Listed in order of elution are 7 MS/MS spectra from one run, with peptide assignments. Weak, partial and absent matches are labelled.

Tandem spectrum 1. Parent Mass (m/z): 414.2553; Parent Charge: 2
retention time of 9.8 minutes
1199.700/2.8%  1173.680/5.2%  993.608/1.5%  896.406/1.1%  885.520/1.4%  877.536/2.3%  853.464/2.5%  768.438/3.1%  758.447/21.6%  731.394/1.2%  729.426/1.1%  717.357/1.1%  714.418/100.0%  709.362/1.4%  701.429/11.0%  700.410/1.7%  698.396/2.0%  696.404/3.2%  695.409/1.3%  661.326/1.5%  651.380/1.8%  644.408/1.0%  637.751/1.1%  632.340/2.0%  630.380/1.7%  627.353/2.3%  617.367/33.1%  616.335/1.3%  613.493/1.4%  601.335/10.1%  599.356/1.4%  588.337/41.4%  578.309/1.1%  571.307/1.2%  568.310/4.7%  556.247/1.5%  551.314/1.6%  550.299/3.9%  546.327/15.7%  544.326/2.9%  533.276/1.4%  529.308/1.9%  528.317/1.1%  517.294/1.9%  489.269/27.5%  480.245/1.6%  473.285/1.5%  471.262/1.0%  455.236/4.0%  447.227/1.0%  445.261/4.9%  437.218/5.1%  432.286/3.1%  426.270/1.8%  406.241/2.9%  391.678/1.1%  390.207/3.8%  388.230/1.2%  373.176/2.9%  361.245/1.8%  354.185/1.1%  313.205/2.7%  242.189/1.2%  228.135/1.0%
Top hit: IPANATLK [near certain]
Explained peaks: 361.25 (y3), 432.29 (y4), 546.33 (y5), 617.37 (y6), 714.42 (y7), 568.31 (b6), 242.19 (y2-H2O), 528.32 (y5-H2O), 529.31 (y5-NH3), 599.36 (y6-H2O), 696.40 (y7-H2O), 550.30 (b6-H2O)

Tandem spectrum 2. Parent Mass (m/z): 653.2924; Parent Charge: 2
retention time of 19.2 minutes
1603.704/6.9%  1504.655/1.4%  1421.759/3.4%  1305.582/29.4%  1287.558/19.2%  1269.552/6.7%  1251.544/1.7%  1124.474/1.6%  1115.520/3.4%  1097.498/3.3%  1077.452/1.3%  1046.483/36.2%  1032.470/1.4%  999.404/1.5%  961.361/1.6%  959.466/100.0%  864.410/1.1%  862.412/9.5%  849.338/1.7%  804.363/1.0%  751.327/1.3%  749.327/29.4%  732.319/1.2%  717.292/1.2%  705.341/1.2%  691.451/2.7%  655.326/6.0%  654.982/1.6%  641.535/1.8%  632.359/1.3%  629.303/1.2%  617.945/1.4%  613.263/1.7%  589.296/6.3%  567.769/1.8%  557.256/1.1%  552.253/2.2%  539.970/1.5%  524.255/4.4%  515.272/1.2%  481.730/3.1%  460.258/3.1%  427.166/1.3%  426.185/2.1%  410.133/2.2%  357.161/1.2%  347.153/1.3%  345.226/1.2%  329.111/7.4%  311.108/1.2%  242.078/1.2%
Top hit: MQPSADSEERR [long shot]
Explained peaks: 460.26 (y3), 589.30 (y4), 862.41 (y7), 1046.48 (y9), 357.16 (b3), 717.29 (b7), 426.19 (b4-H2O), 427.17 (b4-NH3), 1305.58 (precursor)

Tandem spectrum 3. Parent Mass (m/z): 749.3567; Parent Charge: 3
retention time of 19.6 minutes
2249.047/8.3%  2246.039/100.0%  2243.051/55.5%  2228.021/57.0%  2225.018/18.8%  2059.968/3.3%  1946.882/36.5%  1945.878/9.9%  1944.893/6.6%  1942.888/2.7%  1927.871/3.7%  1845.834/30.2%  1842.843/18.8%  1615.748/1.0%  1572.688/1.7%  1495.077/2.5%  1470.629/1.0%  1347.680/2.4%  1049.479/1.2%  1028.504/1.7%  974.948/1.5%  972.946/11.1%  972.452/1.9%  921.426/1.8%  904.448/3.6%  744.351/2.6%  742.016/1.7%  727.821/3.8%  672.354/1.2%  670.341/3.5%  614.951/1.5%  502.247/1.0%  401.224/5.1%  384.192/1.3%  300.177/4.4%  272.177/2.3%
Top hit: WLTPEEEKAEEETTAEPEK [likely]
Explained peaks: 502.25 (y4), 904.45 (y8), 1845.83 (y16), 1946.88 (y17), 2059.97 (y18), 300.18 (b2), 401.22 (b3), 1572.69 (b13), 727.82 (b12-NH3++), 272.18 (a2), 2246.04 (precursor)

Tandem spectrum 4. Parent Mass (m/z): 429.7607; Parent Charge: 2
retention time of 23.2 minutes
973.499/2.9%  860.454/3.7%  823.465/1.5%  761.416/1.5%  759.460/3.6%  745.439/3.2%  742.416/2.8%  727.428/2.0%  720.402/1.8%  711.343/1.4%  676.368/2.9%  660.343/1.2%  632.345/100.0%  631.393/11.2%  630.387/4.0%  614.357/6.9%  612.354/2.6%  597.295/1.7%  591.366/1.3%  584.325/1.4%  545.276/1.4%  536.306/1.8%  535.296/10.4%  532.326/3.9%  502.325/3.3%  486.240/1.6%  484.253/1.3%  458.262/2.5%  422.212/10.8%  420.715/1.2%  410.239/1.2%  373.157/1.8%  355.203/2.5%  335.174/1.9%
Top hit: LIPLSGMK [very likely]
Explained peaks: 335.17 (y3), 422.21 (y4), 535.30 (y5), 632.35 (y6), 745.44 (y7), 727.43 (y7-H2O), 355.20 (int(PLSG)), 486.24 (int(PLSGM))

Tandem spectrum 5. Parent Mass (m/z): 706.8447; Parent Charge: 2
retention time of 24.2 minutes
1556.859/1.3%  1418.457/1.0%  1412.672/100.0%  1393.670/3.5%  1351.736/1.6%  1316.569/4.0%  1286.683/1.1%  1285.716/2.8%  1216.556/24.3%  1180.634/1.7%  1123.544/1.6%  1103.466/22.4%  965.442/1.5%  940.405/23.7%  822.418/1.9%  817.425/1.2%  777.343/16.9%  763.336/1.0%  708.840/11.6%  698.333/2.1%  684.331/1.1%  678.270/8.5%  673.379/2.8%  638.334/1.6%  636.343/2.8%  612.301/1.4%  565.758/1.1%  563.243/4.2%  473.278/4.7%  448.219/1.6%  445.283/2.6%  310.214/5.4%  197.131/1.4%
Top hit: not identified

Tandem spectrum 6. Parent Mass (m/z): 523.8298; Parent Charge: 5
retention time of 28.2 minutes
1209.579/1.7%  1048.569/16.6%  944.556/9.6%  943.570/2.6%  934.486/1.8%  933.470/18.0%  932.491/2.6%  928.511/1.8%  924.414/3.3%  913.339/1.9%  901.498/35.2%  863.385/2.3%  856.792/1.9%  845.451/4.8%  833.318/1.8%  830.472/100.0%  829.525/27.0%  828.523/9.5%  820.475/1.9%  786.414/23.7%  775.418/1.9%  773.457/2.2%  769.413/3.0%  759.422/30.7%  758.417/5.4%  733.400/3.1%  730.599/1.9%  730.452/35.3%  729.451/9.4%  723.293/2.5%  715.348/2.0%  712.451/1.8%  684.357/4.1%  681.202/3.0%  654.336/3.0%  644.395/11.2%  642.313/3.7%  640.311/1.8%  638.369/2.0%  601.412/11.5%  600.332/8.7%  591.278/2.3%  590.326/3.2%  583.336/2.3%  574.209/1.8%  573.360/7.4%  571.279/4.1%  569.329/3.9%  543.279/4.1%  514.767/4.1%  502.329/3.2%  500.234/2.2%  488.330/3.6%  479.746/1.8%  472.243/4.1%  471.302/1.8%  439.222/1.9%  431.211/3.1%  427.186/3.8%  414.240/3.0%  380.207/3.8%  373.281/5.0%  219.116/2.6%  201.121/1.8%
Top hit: no peptide assigned

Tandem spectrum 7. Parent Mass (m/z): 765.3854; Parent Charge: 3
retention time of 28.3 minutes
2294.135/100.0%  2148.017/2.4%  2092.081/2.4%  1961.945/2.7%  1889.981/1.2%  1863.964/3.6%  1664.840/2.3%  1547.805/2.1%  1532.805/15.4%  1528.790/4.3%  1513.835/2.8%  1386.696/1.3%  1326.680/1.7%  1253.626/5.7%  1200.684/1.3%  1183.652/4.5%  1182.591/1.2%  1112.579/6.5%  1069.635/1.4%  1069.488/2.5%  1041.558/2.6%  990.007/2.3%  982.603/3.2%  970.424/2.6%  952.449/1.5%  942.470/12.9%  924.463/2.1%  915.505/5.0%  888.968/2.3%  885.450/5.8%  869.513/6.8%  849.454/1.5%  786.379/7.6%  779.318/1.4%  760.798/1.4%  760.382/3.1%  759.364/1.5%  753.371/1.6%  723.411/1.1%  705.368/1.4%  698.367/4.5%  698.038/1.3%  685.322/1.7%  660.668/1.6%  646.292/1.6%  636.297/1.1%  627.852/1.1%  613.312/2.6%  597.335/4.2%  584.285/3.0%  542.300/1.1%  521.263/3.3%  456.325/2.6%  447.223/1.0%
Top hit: no reliable match

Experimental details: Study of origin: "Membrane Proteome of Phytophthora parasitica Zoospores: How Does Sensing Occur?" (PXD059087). Sample species: Phytophthora nicotianae. The digestion used trypsin. The experiment used timsTOF Pro as its mass spectrometer.